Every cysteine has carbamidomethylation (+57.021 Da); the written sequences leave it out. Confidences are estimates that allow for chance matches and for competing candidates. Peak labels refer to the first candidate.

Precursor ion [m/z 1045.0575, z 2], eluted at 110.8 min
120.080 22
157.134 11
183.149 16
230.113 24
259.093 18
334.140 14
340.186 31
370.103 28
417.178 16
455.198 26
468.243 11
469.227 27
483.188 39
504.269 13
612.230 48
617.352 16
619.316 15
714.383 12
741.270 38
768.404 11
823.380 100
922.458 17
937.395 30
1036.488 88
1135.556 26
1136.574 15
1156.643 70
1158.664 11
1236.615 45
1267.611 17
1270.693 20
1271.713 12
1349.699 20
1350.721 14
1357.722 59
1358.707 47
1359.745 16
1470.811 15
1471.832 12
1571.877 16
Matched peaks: 504.269 y4, 617.352 y5, 1156.643 y10, 1270.693 y11, 1357.722 y12, 1470.811 y13, 1571.877 y14, 619.316 b6, 714.383 b7-H2O, 157.134 a2, 334.140 int(FGE), 120.080 imm. F
What it could be:
1) ALFGETISNPTLEVLDIEK, 90%
Molecular formula: C94H153N21O32; Calculated mass: 2088.0991 Da; Mass error: +0.7 ppm; Share of listed intensity explained: 26%; Cleavages seen: 7 of 18; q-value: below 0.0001; Protein match: O-acetylhomoserine aminocarboxypropyltransferase/cysteine synthase (DWX27_17715, A0A3E4KQE8); Order not shown by the fragments: A1-E5, P10-V14, D16-K19

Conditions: Digested with trypsin. The instrument was Orbitrap Exploris 480, and the fragmentation method was HCD.